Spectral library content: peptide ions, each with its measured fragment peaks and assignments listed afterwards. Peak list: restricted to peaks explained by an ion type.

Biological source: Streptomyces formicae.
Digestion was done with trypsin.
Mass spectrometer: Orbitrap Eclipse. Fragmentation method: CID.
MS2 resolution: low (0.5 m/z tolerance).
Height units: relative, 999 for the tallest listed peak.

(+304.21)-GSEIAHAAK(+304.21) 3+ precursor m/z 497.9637
365.75	205	y4²⁺
401.22	38	y5²⁺
450.22	455	b6²⁺
451.32	173	y1
457.74	59	y6²⁺
486.21	999	b7²⁺
521.26	149	b8²⁺
522.32	413	y2
523.33	69	y2 M+1
578.30	64	b3
593.38	279	y3
594.27	47	y3 M+1
691.41	127	b4
762.41	261	b5
763.38	86	b5 M+1
P(correct): 0.99

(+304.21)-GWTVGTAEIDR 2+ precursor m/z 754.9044
362.23	130	b1
403.23	245	y3
548.35	446	b2
649.41	306	b3
720.56	148	a4
730.38	163	b4-H2O
743.31	109	y7-H2O
745.91	465	precursor-H2O²⁺
761.38	123	y7
860.50	164	y8
906.57	168	b6
961.60	257	y9
962.47	102	y9 M+1
1106.62	467	b8
1147.58	238	y10
1334.72	999	b10
1335.74	139	b10 M+1
P(correct): 0.99

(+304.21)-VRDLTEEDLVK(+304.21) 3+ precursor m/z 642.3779
338.27	87	b3²⁺
451.30	479	y1
509.80	193	b6²⁺ or y6-H2O²⁺
550.44	344	y2
551.37	83	y2 M+1
574.27	111	b7²⁺
631.78	999	b8²⁺
636.38	91	precursor-H2O³⁺
663.47	466	y3
688.32	542	b9²⁺
738.00	498	b10²⁺
778.57	89	y4
907.49	73	y5
1262.57	78	b8
1474.69	121	b10
P(correct): 0.99

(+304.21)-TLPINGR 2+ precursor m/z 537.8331
329.18	229	y3-NH3
406.28	389	b1
442.24	260	y4-NH3
519.37	974	b2
528.78	999	precursor-H2O²⁺
556.29	446	y5
669.44	375	y6
729.50	695	b4
843.54	322	b5
900.54	310	b6
P(correct): 0.99

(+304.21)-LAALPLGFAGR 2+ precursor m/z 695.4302
390.28	174	a1
418.29	533	b1
489.35	275	b2
507.18	66	y5
560.35	372	b3
673.47	796	b4
674.45	173	b4 M+1
686.42	236	precursor-H2O²⁺
717.43	618	y7
718.40	62	y7 M+1
830.46	187	y8
883.66	123	b6
901.56	359	y9
940.58	89	b7
972.56	999	y10
973.54	196	y10 M+1
1087.65	92	b8
1158.68	122	b9
1215.71	94	b10
P(correct): 0.99